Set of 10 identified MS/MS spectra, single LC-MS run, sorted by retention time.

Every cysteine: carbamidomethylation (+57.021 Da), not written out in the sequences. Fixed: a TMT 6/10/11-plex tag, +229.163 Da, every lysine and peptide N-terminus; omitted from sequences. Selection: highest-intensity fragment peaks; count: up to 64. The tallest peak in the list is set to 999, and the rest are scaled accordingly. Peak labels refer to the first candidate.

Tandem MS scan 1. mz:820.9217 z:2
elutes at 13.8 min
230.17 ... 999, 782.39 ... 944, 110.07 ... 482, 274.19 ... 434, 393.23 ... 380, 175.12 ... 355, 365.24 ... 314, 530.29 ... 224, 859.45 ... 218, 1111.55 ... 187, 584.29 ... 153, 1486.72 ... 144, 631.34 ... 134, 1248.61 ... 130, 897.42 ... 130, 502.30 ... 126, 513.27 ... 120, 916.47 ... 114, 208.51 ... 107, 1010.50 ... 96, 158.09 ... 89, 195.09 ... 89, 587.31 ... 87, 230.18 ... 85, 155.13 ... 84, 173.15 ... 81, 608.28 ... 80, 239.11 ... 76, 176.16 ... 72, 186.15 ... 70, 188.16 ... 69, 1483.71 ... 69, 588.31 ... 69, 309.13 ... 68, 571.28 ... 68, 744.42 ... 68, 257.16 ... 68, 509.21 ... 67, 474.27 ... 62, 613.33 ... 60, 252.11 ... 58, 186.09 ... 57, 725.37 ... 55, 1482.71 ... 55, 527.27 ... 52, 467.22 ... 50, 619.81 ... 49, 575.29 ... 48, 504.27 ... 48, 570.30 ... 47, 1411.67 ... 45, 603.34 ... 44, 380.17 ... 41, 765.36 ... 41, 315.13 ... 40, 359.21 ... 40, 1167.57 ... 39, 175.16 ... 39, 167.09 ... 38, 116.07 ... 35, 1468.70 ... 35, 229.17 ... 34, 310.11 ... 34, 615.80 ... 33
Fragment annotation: y1 +R (175.12) | y2 +V (274.19) | y4 +AE (474.27) | y5 +N (588.31) | y6 +H (725.37) | y7 +G (782.39) | y8 +N(+0.98) (897.42) | y9 +I (1010.50) | y10 +T (1111.55) | y11 +H (1248.61) | b1 +Y (393.23) | b2 +H (530.29) | b3 +T (631.34) | b4 +I (744.42) | b5 +N(+0.98) (859.45) | b6 +G (916.47) | b7++ +H (527.27) | b8 +N (1167.57) | b8++ (584.29) | b9++ +A (619.81) | y1-NH3 (158.09) | y2-NH3 (257.16) | y5-H2O (570.30) | y5-NH3 (571.28) | y7-NH3 (765.36) | y11-H2O++ (615.80) | b3-H2O (613.33) | b8-H2O++ (575.29) | a1 (365.24) | a2 (502.30) | a3 (603.34) | internal-GH-CO (167.09) | internal-NA (186.09) | internal-GH (195.09) | internal-HT (239.11) | internal-HN (252.11) | internal-GHN (309.13) | internal-N(+0.98)GH (310.11) | internal-NAE (315.13) | internal-GHNA (380.17) | internal-HTIN(+0.98) (467.22) | imm. H (110.07) | cleaved tag (230.17)
Candidate peptides:
1. YHTIN(+0.98)GHNAEVR (confidence 99%)
Molecular formula: C68[13C]4H110N21[15N]O22 | Precursor mass error: +1.2 ppm | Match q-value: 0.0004

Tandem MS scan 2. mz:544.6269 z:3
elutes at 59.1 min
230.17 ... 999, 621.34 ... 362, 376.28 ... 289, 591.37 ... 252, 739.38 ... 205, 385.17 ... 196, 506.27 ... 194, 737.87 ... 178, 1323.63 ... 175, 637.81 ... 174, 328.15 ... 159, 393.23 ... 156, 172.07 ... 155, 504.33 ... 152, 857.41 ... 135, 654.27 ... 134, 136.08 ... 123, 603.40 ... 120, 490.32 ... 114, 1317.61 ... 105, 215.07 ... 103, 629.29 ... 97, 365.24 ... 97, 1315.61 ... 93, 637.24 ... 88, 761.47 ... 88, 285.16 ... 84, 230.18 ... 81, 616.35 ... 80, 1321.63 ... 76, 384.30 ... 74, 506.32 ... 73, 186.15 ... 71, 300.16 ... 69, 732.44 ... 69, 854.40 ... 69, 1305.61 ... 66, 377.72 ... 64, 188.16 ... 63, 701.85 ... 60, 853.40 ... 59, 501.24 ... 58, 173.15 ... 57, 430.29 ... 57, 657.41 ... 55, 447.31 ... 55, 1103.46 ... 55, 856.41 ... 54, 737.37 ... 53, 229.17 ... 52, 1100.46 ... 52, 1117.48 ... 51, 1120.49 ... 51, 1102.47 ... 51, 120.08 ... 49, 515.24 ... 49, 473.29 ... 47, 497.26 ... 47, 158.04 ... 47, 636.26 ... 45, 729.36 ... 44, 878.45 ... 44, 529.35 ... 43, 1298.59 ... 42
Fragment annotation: y1 +K (376.28) | y2 +N (490.32) | y3 +L (603.40) | y4++ +E(+21.98) (377.72) | y6++ +QE (506.27) | b1 +Y (393.23) | b2 +I (506.32) | b3 +D (621.34) | b5 +QE (878.45) | y2-NH3 (473.29) | y6-H2O++ (497.26) | a1 (365.24) | imm. Y (136.08) | cleaved tag (230.17)
Candidate peptides:
1. YIDQEELNK with a sodium ion in place of a proton (+21.982 Da); the site is not settled (confidence 90%)

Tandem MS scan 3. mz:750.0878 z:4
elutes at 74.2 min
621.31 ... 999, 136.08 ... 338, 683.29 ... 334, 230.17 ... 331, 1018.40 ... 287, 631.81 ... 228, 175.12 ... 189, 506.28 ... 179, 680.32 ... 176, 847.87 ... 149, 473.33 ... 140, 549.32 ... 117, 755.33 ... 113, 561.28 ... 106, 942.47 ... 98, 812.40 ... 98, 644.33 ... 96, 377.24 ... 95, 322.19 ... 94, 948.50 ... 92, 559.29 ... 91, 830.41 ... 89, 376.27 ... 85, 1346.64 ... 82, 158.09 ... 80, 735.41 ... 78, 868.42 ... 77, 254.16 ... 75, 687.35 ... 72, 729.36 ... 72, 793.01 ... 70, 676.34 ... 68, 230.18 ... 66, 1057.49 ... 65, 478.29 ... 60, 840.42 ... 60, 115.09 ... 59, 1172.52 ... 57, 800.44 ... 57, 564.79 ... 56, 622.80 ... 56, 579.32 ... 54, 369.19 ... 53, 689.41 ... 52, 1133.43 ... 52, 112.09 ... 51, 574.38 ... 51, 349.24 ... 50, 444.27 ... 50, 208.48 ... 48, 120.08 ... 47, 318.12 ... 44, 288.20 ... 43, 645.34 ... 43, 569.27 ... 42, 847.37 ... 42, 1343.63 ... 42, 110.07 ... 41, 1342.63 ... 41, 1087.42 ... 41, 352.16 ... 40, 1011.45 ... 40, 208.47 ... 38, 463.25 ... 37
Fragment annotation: y1 +R (175.12) | y5 (683.29) | y8 +GYD (1018.40) | y9 +N(+0.98) (1133.43) | y14++ (847.37) | y20+++ (793.01) | b1 +F (377.24) | b2 +E (506.28) | b3 +D (621.31) | y1-NH3 (158.09) | y2-NH3 (318.12) | a1 (349.24) | a2 (478.29) | internal-PR (254.16) | internal-DPR (369.19) | internal-PRDAE (569.27) | imm. R-NH3 (112.09) | imm. F (120.08) | imm. Y (136.08) | cleaved tag (230.17)
Candidate peptides:
1. FEDPRDAEDAIYGRN(+0.98)GYDYGQCR (confidence 90%)
Molecular formula: C125[13C]4H186N35[15N]O45S | Precursor mass error: +0.8 ppm | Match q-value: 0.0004

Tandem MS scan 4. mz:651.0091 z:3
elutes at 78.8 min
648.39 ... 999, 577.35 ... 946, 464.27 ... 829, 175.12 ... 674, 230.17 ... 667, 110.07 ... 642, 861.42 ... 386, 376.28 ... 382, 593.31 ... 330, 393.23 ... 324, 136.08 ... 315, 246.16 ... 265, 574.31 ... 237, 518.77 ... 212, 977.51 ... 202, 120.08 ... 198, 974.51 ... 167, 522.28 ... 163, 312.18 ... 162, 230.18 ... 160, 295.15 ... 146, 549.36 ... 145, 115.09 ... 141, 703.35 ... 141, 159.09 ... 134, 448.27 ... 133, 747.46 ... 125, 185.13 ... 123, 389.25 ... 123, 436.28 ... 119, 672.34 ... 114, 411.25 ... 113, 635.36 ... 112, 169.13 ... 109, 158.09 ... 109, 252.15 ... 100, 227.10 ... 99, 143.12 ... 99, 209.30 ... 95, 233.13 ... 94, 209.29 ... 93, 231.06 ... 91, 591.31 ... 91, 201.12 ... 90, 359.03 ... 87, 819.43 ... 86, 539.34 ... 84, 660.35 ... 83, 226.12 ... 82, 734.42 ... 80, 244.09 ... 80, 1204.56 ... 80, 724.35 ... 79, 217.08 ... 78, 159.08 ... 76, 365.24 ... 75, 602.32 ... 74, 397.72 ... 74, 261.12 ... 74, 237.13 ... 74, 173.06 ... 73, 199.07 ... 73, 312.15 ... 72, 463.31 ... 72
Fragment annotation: y1 +R (175.12) | y2 +H (312.18) | y3 +V (411.25) | y4 +Y (574.31) | y5 +E (703.35) | y7 +GT (861.42) | y8 +L (974.51) | y10 +N(+0.98)D (1204.56) | b1 +Y (393.23) | b2 +A (464.27) | b3 +I (577.35) | b4 +A (648.39) | b5 +V (747.46) | b7 +N(+0.98)D (977.51) | y1-NH3 (158.09) | y2-NH3 (295.15) | a1 (365.24) | a2 (436.28) | a3 (549.36) | internal-GT (159.08) | internal-AI (185.13) | internal-N(+0.98)D (231.06) | internal-VH (237.13) | imm. H (110.07) | imm. Y (136.08) | cleaved tag (230.17)
Candidate peptides:
1. YAIAVN(+0.98)DLGTEYVHR (confidence 95%)
Molecular formula: C85[13C]4H136N21[15N]O27 | Precursor mass error: +0.3 ppm | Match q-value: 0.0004

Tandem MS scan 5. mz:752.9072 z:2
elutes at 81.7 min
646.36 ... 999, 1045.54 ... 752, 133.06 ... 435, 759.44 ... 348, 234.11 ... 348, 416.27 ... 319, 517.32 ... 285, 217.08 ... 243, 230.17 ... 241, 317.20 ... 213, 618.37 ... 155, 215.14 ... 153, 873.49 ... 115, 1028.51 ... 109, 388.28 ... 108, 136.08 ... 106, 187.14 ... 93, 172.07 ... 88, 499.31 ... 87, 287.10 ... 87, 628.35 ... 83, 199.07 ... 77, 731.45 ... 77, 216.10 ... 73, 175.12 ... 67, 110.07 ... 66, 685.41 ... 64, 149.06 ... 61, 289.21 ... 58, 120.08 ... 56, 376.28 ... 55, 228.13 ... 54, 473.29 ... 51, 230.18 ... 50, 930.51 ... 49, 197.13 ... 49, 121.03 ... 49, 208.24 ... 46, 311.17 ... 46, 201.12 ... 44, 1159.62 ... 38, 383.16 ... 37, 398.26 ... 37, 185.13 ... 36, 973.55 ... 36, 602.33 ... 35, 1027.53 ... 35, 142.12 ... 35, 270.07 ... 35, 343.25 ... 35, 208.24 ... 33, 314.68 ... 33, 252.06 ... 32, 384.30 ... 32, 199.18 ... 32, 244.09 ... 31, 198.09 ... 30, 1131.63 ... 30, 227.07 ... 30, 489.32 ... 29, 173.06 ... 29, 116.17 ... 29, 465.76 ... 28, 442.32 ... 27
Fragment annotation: y1 +N (133.06) | y2 +T (234.11) | b1 +S (317.20) | b2 +V (416.27) | b3 +T (517.32) | b4 +E (646.36) | b5 +L (759.44) | b6 +N (873.49) | b7 +G (930.51) | b8 +D (1045.54) | y2-H2O (216.10) | y2-NH3 (217.08) | b2-H2O (398.26) | b3-H2O (499.31) | b4-H2O (628.35) | b8-H2O (1027.53) | b8-NH3 (1028.51) | a1 (289.21) | a2 (388.28) | a3 (489.32) | a4 (618.37) | a5 (731.45) | internal-NG (172.07) | internal-GD (173.06) | internal-IT-CO (187.14) | internal-IT-H2O (197.13) | internal-VT (201.12) | internal-IT (215.14) | internal-LN (228.13) | internal-NGD (287.10) | cleaved tag (230.17)
Candidate peptides:
1. SVTELNGDIITN (confidence 99%)
Molecular formula: C61[13C]4H110N15[15N]O24 | Precursor mass error: +1.0 ppm | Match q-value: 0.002

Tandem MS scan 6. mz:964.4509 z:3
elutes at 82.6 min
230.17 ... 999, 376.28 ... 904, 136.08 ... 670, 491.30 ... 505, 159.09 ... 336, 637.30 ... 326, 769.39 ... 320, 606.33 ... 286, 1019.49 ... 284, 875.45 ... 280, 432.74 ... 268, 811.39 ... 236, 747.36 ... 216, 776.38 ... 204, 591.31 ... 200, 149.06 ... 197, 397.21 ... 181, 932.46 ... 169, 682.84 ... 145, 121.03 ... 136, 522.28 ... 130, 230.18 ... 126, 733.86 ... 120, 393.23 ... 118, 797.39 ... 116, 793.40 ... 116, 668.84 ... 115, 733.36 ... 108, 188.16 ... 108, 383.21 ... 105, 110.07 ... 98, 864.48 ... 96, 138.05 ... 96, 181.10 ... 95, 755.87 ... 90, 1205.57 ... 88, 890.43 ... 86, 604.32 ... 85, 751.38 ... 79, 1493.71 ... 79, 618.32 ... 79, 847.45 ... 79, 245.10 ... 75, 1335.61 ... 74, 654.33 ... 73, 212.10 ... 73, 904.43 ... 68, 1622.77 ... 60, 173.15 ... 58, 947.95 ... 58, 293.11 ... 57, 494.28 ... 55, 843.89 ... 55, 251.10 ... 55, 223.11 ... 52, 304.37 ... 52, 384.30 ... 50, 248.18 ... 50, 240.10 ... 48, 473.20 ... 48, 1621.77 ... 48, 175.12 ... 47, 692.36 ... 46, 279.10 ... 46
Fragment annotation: y1 +K (376.28) | y2 +D (491.30) | y3 +D (606.33) | y4 +Y (769.39) | y5 +Y (932.46) | y6 +S (1019.49) | y7 +W (1205.57) | b1 +Y (393.23) | b2 +E (522.28) | b3 +D (637.30) | b4 +R (793.40) | b4++ (397.21) | y4-H2O (751.38) | b4-NH3 (776.38) | b5-NH3 (875.45) | b10-CH4SO (1493.71) | b11-CH4SO (1621.77) | a2 (494.28) | internal-SY-CO (223.11) | internal-PM(+15.99) (245.10) | internal-SY (251.10) | internal-YD (279.10) | internal-YE (293.11) | imm. Y (136.08) | imm. W (159.09) | cleaved tag (230.17) | b11-CH4SO M+1 (1622.77)
Candidate peptides:
1. YEDRVPM(+15.99)YEEQWSYYDDK at M+1 (confidence 95%)
Molecular formula: C125[13C]8H186N26[15N]2O42S | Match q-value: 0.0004

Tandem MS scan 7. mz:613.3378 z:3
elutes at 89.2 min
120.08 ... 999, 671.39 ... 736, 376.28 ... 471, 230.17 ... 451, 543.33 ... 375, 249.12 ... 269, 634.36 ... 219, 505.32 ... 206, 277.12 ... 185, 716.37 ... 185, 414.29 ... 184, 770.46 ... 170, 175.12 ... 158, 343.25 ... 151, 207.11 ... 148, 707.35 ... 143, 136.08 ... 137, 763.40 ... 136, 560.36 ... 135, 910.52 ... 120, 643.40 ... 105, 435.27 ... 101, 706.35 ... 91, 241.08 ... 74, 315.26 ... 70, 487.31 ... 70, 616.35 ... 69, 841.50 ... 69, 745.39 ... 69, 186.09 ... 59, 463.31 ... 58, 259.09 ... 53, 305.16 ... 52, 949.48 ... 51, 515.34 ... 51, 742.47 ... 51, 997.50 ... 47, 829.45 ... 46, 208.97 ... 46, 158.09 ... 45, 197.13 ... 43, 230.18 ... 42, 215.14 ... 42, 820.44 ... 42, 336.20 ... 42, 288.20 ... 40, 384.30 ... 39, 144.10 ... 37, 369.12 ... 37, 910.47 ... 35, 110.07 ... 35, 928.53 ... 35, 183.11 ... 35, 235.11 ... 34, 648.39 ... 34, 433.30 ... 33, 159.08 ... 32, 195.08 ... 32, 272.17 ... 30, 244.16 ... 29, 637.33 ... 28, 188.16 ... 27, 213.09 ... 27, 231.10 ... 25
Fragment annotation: y1 +K (376.28) | y2 +E (505.32) | y3 +E (634.36) | y4 +Q(+0.98) (763.40) | y5 +F (910.47) | y6 +S (997.50) | b1 +I (343.25) | b2 +A (414.29) | b3 +E (543.33) | b4 +Q (671.39) | b5 +V (770.46) | b6 +A (841.50) | b7 +S (928.53) | y2-H2O (487.31) | y2-H2O++ (244.16) | y3-H2O (616.35) | y4-H2O (745.39) | b7-H2O (910.52) | a1 (315.26) | a3 (515.34) | a4 (643.40) | a5 (742.47) | internal-AS (159.08) | internal-SF-CO (207.11) | internal-Q(+0.98)E-CO (231.10) | internal-SF (235.11) | internal-Q(+0.98)E-H2O (241.08) | internal-FQ(+0.98)-CO (249.12) | internal-Q(+0.98)E (259.09) | internal-FQ(+0.98) (277.12) | imm. F (120.08) | cleaved tag (230.17)
Candidate peptides:
1. IAEQVASFQ(+0.98)EEK (confidence 99%)
Molecular formula: C76[13C]8H134N16[15N]2O27 | Precursor mass error: +2.2 ppm | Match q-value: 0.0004

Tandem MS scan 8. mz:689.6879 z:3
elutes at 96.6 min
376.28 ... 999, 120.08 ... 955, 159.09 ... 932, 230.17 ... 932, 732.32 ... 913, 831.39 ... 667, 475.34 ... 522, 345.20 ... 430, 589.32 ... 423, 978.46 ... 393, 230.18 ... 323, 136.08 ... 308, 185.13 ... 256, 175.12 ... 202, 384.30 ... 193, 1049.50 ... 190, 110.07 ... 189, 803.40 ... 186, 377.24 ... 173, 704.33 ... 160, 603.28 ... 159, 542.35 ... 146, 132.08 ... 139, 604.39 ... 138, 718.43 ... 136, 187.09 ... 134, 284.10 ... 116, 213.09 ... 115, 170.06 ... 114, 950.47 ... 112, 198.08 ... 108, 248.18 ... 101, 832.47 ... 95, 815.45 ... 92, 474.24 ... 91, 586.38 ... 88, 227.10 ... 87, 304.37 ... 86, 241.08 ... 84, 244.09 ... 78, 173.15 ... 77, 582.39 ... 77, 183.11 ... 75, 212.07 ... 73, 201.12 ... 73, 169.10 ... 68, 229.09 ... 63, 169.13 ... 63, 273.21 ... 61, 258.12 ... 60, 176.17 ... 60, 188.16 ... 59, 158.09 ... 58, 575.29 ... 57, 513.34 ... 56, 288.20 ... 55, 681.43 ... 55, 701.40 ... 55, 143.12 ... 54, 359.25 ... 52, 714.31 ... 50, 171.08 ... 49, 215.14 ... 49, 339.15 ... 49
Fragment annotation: y1 +K (376.28) | y2 +V (475.34) | y3 +E (604.39) | y4 +N (718.43) | y5 +N (832.47) | b1 +N(+0.98) (345.20) | b2 +E (474.24) | b3 +E (603.28) | b4 +E (732.32) | b5 +V (831.39) | b6 +F (978.46) | b7 +A (1049.50) | y1-NH3 (359.25) | y3-H2O (586.38) | y4-NH3 (701.40) | y5-NH3 (815.45) | b4-H2O (714.31) | a3 (575.29) | a4 (704.33) | a5 (803.40) | a6 (950.47) | internal-NN (229.09) | internal-NE (244.09) | internal-AW (258.12) | imm. F (120.08) | imm. W (159.09) | cleaved tag (230.17)
Candidate peptides:
1. N(+0.98)EEEVFAWNNEVK (confidence 99%)
Molecular formula: C87[13C]8H141N19[15N]2O30 | Precursor mass error: +2.7 ppm | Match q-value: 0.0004

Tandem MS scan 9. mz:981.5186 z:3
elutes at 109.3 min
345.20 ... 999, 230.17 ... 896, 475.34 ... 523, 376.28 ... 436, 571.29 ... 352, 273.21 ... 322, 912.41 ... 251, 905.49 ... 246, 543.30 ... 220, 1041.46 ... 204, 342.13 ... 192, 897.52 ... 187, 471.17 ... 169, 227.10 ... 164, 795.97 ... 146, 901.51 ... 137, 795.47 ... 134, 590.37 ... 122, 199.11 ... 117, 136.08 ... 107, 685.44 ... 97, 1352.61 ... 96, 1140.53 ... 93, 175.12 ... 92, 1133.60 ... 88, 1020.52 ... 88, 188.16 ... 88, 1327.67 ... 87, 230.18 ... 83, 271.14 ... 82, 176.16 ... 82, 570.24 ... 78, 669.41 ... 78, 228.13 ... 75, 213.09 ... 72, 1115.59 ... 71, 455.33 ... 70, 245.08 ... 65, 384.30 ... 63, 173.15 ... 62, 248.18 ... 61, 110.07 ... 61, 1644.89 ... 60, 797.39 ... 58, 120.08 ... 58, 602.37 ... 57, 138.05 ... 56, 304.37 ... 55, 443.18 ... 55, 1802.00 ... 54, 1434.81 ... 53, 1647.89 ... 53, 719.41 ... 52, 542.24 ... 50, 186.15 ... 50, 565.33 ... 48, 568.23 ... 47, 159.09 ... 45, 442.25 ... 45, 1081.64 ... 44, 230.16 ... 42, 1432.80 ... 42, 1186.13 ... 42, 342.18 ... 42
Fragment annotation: y1 +K (376.28) | y2 +V (475.34) | y3 +D (590.37) | y4 +E (719.41) | y5 +W (905.49) | y6 +D (1020.52) | y7 +L (1133.60) | y9++ +VK (795.47) | y11 +PD (1802.00) | y11++ (901.51) | y16++ (1186.13) | b1 +D (345.20) | b2 +P (442.25) | b3 +E (571.29) | b5 +PE (797.39) | b6 +D (912.41) | b7 +E (1041.46) | b8 +V (1140.53) | b10 +PD (1352.61) | y7-H2O (1115.59) | a3 (543.30) | internal-PE-CO (199.11) | internal-PD (213.09) | internal-PE (227.10) | internal-ED (245.08) | internal-PED (342.13) | internal-EPED (471.17) | internal-PEPED (568.23) | internal-PEDEV (570.24) | internal-PDVK (669.41) | internal-DVKL (685.44) | internal-PDVKLD (897.52) | imm. W (159.09) | cleaved tag (230.17) | y9++ M+1 (795.97)
Candidate peptides:
1. DPEPEDEVPDVKLDWEDVK at M+1 (confidence 99%)
Molecular formula: C123[13C]12H208N25[15N]3O44 | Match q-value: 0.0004

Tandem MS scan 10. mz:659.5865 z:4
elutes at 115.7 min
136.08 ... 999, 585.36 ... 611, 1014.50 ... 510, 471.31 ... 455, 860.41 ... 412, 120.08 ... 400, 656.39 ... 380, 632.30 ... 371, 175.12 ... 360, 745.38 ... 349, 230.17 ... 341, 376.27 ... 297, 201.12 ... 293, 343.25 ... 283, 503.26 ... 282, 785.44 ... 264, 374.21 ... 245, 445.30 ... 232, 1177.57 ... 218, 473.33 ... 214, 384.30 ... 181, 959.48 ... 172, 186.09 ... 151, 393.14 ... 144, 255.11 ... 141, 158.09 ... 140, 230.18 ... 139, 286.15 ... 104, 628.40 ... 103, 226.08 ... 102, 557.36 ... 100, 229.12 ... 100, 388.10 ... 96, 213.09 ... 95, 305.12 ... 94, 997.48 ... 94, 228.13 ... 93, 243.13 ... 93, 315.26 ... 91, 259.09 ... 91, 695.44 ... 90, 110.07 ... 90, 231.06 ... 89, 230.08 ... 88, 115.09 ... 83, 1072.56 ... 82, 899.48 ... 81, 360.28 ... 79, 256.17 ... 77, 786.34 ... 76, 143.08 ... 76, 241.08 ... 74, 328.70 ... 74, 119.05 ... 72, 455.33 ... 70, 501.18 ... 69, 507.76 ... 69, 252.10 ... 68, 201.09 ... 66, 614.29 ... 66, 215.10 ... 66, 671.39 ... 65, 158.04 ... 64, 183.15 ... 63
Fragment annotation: y1 +R (175.12) | y3 +AQ (374.21) | y4 +E (503.26) | y5 +E (632.30) | y6 +I (745.38) | y7 +D (860.41) | y8 +V (959.48) | y9 +L (1072.56) | b1 +L (343.25) | b2 +Q (471.31) | b3 +N (585.36) | b4 +A (656.39) | b5 +E (785.44) | b6 +N (899.48) | b7 +D (1014.50) | b8 +Y (1177.57) | y1-NH3 (158.09) | y2-NH3 (286.15) | y5-H2O (614.29) | b7-NH3 (997.48) | a1 (315.26) | a3 (557.36) | a4 (628.40) | internal-NA (186.09) | internal-AE (201.09) | internal-SL (201.12) | internal-VD (215.10) | internal-IN (228.13) | internal-DI (229.12) | internal-ND (230.08) | internal-EE-H2O (241.08) | internal-IE (243.13) | internal-EE (259.09) | internal-NDY (393.14) | imm. Y (136.08) | cleaved tag (230.17)
Candidate peptides:
1. LQNAENDYINASLVDIEEAQR at M+1 (confidence 98%)
Molecular formula: C109[13C]4H181N30[15N]O41 | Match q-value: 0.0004

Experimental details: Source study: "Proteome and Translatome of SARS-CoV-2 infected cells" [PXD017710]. Source species: Homo sapiens. Sample conditions: run type: fraction series; material: cells; fraction: 2. For digestion, trypsin was used. Fragment spectra were generated by HCD and measured on Q Exactive HF.